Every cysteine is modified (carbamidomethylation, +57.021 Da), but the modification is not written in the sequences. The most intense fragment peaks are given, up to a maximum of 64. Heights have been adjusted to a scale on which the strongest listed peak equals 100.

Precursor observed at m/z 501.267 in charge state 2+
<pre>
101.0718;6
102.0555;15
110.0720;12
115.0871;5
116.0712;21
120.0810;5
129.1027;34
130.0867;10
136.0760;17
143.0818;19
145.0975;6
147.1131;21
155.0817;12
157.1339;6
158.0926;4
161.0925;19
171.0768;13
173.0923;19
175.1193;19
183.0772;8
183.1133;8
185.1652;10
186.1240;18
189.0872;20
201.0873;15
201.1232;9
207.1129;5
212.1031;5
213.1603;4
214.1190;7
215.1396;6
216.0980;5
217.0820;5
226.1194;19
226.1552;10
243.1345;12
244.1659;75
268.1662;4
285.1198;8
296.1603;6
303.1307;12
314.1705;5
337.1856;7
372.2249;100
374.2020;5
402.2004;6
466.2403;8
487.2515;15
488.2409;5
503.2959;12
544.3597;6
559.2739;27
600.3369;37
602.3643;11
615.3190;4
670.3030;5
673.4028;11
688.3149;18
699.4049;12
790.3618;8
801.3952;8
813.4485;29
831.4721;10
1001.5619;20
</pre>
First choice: STNVIDPQK (99%)
Molecular formula: C42H72N12O16; Theoretical neutral mass: 1000.5189 Da; Matched intensity: 38%; Observed mass: 1000.519 Da; Residues the ladder does not order: S1-T2, P7-Q8
Fragment ions: 101.0718 [imm Q], 129.1027 [y1-H2O], 130.0867 [y1-NH3], 147.1131 [y1], 161.0925 [a2], 171.0768 [b2-H2O], 189.0872 [b2], 285.1198 [b3-H2O], 303.1307 [b3], 372.2249 [y3], 374.2020 [a4], 402.2004 [b4], 487.2515 [y4], 600.3369 [y5], 699.4049 [y6], 813.4485 [y7]

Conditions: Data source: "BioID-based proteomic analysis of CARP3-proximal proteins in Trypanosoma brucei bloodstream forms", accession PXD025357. The sample was taken from Trypanosoma brucei. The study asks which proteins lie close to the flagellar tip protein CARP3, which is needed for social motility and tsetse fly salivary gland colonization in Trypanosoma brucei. Sample conditions: material: cells; time: bloodstream form. Enzymatic digestion was performed using trypsin. Measured on Q Exactive. These are deconvoluted peaks, so an ion of higher charge, the precursor included, can appear at its 1+ m/z.